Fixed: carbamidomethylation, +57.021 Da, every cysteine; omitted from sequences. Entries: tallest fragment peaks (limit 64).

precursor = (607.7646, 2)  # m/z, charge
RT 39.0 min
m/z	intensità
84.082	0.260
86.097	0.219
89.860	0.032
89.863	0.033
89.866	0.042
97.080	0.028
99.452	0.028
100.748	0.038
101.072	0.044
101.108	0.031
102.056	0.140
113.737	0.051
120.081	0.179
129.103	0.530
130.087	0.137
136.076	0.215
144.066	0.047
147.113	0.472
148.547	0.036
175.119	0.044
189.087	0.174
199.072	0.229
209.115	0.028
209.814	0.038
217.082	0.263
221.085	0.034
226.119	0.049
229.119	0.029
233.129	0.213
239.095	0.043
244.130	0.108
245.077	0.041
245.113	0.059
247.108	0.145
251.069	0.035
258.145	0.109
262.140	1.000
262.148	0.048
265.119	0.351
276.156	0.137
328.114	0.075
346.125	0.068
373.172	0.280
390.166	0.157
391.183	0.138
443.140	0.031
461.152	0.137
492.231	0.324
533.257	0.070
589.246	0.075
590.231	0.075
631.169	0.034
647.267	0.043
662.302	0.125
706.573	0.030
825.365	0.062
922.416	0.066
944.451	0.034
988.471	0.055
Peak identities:
y1	147.113
y2	276.156
y3	391.183
y5	533.257
y6	662.302
y7	825.365
y8	922.416
b3	390.166
y1-H2O	129.103
y1-NH3	130.087
y2-H2O	258.145
y3-H2O	373.172
a1	102.056
a2	265.119
int. PYEAAD	647.267
Imm-K-NH3	84.082
Imm-K	101.108
Imm-Y	136.076
Best candidate: EYPYEAADEK
ID confidence: 0.99
Chemical formula: C54H75N11O21
Calculated mass: 1213.5139 Da
Precursor error: +0.6 ppm
Backbone bonds with an ion: 7 of 9
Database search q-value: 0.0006
Precursor neutral mass: 1213.515 Da

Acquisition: Proteins were digested with trypsin. Acquisition was done on Q Exactive.